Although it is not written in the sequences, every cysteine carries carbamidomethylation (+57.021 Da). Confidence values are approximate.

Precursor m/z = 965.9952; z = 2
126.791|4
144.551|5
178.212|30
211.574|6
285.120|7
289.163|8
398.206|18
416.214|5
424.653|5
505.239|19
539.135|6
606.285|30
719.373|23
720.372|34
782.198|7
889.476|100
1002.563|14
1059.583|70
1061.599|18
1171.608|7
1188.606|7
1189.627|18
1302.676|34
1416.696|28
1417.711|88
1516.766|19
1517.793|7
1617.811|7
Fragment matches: 289.163: y2+, 398.206: b4-H2O+, 416.214: b4+, 505.239: y4+, 606.285: y5+, 719.373: y6+, 889.476: y8+, 1002.563: y9+, 1059.583: y10+, 1171.608: y11-NH3+, 1302.676: y12+, 1416.696: y13+
Putative peptide: LSNTVNNEGIGILTSENR (prob. 99%)
Calculated monoisotopic mass: 1929.9756 Da
Error: +0.1 ppm
Intensity explained: 57%
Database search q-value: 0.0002
From protein: Carnitine O-acetyltransferase (LOC113501564, A0A7E5WDR2)
Protein positions: 258-275
Neutral mass: 1929.976 Da
Order not fixed by the main ion series: L1-T4, N7-E8, G11-I12, S15-E16, N17-R18

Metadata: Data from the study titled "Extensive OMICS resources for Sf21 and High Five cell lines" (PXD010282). The study covers Spodoptera frugiperda and Trichoplusia ni. Sample conditions: strain: High Five; material: cells; extract: tryptic peptides, high pH reversed-phase prefractionated; method: MaxQuant Andromeda peak list, HCD FTMS. The digestion used trypsin. The software merged each recognised isotope cluster into one peak at charge 1.